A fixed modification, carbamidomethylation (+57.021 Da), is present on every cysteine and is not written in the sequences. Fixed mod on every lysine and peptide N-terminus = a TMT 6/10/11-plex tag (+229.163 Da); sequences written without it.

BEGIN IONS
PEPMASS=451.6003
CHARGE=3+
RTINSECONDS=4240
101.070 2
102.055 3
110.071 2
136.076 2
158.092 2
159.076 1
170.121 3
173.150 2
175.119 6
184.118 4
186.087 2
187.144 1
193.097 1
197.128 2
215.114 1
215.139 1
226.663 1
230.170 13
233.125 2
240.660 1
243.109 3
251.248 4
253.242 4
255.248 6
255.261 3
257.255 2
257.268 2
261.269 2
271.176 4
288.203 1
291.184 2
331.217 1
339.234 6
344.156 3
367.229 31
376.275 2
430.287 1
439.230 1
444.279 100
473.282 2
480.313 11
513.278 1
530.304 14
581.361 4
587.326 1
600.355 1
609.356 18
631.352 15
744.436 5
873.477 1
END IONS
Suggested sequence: HLEITGGQIR 0.99
Mods: only the fixed ones | Calculated mass: 1351.7775 Da | Mass error: +1.2 ppm | Bonds covered: 8 of 9 | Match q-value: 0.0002 | Stretches of unproven order: G7-Q8
Peak identities:
175.119  y1
288.203  y2
473.282  y4
530.304  y5
631.352  y6
744.436  y7
873.477  y8
367.229  b1
184.118  b1^2+
480.313  b2
240.660  b2^2+
609.356  b3
158.092  y1-NH3
271.176  y2-NH3
513.278  y5-NH3
339.234  a1
581.361  a3
159.076  internal TG
186.087  internal GQ
187.144  internal IT-CO
197.128  internal IT-H2O
215.139  internal IT
243.109  internal GGQ
344.156  internal TGGQ
101.070  Imm-Q
102.055  Imm-E
110.071  Imm-H
230.170  tag ion

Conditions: organism=Cyprinodon variegatus. Proteins were cut into peptides with trypsin. Measured on LTQ Orbitrap Elite.